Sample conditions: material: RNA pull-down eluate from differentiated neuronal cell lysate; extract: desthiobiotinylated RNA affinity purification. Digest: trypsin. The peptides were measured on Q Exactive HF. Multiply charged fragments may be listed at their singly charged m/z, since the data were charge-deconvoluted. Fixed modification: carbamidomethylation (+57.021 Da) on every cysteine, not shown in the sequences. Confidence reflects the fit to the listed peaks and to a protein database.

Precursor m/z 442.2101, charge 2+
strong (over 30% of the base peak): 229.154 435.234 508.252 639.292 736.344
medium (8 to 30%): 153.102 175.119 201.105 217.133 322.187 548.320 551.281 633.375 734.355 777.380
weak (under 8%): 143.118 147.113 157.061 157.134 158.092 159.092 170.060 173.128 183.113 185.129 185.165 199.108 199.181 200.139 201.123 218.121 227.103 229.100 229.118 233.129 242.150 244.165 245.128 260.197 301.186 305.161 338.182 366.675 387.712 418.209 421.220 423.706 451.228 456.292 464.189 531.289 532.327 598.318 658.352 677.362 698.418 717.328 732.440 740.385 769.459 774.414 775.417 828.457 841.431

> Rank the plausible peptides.
* FPMGEFR	0.99

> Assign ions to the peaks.
175.119 y1, 322.187 y2, 451.228 y3, 508.252 y4, 639.292 y5, 736.344 y6, 245.128 b2, 158.092 y1-NH3, 305.161 y2-NH3, 217.133 a2, 201.105 internal-PM-CO, 229.100 internal-PM

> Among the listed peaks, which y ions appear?
y1, y2, y3, y4, y5 and y6.

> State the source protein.
Zinc finger CCCH type containing 7B (Zc3h7b, F8VPP8), residues 885 to 891.

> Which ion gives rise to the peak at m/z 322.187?
The peak at m/z 322.187 comes from y2, that is, the last 2 residues (FR), charge 1+.

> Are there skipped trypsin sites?
No, none.